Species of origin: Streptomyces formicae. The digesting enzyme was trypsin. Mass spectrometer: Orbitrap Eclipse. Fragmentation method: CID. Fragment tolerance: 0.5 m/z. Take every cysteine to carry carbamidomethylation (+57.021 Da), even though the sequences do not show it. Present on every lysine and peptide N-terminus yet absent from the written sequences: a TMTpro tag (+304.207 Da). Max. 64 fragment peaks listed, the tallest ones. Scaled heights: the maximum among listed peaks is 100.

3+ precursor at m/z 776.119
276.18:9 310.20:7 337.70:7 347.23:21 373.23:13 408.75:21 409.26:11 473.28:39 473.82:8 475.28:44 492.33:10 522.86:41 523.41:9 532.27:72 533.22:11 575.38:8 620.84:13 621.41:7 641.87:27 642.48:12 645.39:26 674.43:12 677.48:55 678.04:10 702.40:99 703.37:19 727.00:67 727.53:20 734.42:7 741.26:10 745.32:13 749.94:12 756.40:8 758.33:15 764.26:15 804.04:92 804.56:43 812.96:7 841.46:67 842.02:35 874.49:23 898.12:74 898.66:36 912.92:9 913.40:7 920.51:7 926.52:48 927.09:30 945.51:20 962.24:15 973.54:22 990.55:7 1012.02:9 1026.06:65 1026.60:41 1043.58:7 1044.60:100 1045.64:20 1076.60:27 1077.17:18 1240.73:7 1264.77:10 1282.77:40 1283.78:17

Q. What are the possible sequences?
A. QAAVAAEVPVLVTAGLGQATR - 99%

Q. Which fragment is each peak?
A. 276.18 y2 | 337.70 b4 2+ | 347.23 y3 | 373.23 b5 2+ | 475.28 y4 | 532.27 y5 | 533.22 y5 13C | 575.38 b3 | 620.84 b10 2+ | 641.87 y13 2+ | 645.39 y6 | 674.43 b4 | 677.48 b11 2+ | 702.40 y7 | 703.37 y7 13C | 727.00 b12 2+ | 745.32 b5 | 756.40 y8-NH3 or y15 2+ | 804.04 b14-H2O 2+ | 812.96 b14 2+ | 841.46 b15 2+ | 874.49 y9 | 898.12 b16 2+ | 926.52 b17 2+ | 945.51 b7 | 973.54 y10 | 990.55 b18 2+ | 1026.06 b19 2+ | 1044.60 b8 | 1045.64 b8 13C | 1076.60 b20 2+ | 1240.73 b10 | 1264.77 y13-H2O | 1282.77 y13 | 1283.78 y13 13C

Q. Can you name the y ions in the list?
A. y2, y3, y4, y5, y6, y7, y9, y10 and y13.

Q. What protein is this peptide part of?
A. Uncharacterized protein (KY5_3950, A0A291QBM5), residues 1205 to 1225.